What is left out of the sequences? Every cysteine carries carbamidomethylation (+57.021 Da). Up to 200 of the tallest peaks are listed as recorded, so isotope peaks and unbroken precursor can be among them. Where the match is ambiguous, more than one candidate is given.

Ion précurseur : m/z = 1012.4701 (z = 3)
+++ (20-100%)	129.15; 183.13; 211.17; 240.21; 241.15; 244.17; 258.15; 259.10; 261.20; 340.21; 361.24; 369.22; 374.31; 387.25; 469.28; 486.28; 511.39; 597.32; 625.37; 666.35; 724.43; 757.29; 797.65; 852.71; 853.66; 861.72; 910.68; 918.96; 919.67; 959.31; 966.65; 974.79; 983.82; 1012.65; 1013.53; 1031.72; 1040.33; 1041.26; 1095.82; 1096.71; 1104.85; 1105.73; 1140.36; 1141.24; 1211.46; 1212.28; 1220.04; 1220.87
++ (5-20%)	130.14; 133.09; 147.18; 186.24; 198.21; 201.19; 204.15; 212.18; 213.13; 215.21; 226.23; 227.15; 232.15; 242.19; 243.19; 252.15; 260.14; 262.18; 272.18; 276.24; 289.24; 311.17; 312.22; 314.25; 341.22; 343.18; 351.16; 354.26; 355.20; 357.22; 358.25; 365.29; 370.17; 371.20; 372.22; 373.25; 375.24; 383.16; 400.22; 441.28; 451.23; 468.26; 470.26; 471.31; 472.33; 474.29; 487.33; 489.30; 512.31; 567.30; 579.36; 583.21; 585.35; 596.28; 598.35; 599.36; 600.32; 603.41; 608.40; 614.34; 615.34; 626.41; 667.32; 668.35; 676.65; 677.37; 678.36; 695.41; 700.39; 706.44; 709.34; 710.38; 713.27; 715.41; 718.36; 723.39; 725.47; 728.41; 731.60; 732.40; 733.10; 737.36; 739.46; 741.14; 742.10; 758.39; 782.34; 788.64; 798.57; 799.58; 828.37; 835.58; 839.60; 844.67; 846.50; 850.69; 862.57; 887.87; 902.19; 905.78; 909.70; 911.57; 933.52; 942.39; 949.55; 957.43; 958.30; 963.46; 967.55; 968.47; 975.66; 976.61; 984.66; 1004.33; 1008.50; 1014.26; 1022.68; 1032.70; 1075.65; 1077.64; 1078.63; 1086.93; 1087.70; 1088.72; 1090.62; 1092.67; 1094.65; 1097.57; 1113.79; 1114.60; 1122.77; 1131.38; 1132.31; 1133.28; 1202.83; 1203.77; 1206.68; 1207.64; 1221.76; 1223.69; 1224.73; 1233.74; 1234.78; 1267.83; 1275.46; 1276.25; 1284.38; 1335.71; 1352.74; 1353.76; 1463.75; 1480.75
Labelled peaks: {"129.15": "y1-H2O", "147.18": "y1", "183.13": "a2", "211.17": "b2", "243.19": "y2-H2O", "244.17": "y2-NH3", "261.20": "y2", "312.22": "a3", "340.21": "b3", "357.22": "y3-NH3", "374.31": "y3", "451.23": "b4-H2O", "469.28": "b4", "470.26": "b4 M+1", "511.39": "y4", "597.32": "b5", "598.35": "b5 M+1", "608.40": "y5-NH3", "625.37": "y5", "626.41": "y5 M+1", "706.44": "y6-H2O", "724.43": "y6", "725.47": "y6 M+1", "741.14": "y12++", "757.29": "b6", "758.39": "b6 M+1", "797.65": "y13++", "828.37": "b7", "852.71": "y7", "861.72": "y14++", "918.96": "y15++", "949.55": "y8-NH3", "957.43": "b8", "966.65": "y8", "967.55": "y8 M+1", "983.82": "y16++", "1040.33": "y17++", "1077.64": "y9-NH3", "1078.63": "y9-NH3 M+1", "1092.67": "b18++", "1094.65": "y9", "1104.85": "y18++", "1140.36": "y19++", "1223.69": "y10", "1224.73": "y10 M+1", "1284.38": "y21++", "1335.71": "y11-NH3", "1352.74": "y11", "1353.76": "y11 M+1", "1480.75": "y12"}
Peptide matches:
#1 (pyro)-QVEEQCAELEDQLQEEQNKVNHLNK: 99%
Mods: cyclisation to pyroglutamate on the N-terminus | Precursor error: -1.8 ppm | Matched intensity: 35% | Bonds covered: 23 of 24 | Neutral mass: 3034.388 Da

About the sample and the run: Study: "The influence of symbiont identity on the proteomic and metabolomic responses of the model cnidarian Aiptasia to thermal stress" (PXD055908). The biological material was derived from Exaiptasia diaphana. Experimental condition: material: host tissue fraction (symbionts removed). Proteolysis: trypsin. Fragment spectra were generated by HCD and measured on Orbitrap Fusion Lumos. The fragment scans are low resolution (about ±0.5 m/z).